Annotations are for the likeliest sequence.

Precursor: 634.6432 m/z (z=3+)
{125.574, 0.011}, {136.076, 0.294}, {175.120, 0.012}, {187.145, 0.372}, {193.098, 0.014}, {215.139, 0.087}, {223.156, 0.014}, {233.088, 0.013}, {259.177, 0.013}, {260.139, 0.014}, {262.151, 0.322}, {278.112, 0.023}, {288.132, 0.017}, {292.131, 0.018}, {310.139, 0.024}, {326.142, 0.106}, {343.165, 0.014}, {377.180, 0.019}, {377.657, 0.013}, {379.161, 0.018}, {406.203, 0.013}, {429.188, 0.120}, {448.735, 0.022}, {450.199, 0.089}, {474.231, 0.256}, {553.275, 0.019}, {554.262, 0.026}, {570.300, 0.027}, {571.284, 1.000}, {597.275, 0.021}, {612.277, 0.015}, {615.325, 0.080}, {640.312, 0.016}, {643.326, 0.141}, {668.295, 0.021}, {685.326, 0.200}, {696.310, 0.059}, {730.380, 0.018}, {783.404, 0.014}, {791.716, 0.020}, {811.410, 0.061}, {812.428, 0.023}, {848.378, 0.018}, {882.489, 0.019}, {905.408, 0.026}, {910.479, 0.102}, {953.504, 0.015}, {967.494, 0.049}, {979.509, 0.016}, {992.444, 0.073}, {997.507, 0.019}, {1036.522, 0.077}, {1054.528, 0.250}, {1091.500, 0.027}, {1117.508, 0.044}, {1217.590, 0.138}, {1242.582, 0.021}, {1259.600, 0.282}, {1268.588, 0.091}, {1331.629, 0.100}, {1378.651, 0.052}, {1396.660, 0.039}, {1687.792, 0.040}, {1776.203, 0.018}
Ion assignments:
* 571.284 = y5
* 187.145 = a2
* 262.151 = y2
* 136.076 = imm Y
* 1259.600 = y12
* 474.231 = y4
* 1054.528 = b10
* 685.326 = y6
* 643.326 = b5
* 1217.590 = b11
* 429.188 = int(YQH)
* 910.479 = b8
* 1331.629 = b12
* 215.139 = b2
* 615.325 = a5
* 1036.522 = b10-H2O
* 992.444 = y9
* 811.410 = b7
* 1378.651 = y13-H2O
* 1687.792 = y15
* 1396.660 = y13
* 1091.500 = y10
* 905.408 = y8
* 554.262 = y5-NH3
* 310.139 = int(PPD)
* 278.112 = int(YN)
* 668.295 = y6-NH3
* 1242.582 = y12-NH3
* 997.507 = b9
* 882.489 = a8
* 377.180 = y3
* 553.275 = y5-H2O
* 848.378 = y7
* 292.131 = int(YQ)
* 979.509 = b9-H2O
* 343.165 = y6(2+)
* 406.203 = b7(2+)
* 175.120 = y1
Call: TLYQHPAVSGYNPPDSR
Match probability: 99%
Mods: none
Molecular formula: C84H124N24O27
Error: +0.5 ppm
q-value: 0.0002
Species: Trichoplusia ni
Measured neutral mass: 1900.908 Da
Residues the ladder does not order: T1-L2, Y3-Q4, P6-A7

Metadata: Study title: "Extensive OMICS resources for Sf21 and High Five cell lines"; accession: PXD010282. Organisms in this study: Spodoptera frugiperda and Trichoplusia ni. Sample conditions: strain: High Five; material: cells; extract: tryptic peptides, high pH reversed-phase prefractionated; method: MaxQuant Andromeda peak list, HCD FTMS. Proteins were proteolysed with trypsin. Note that fragments of known charge are reported as if singly charged.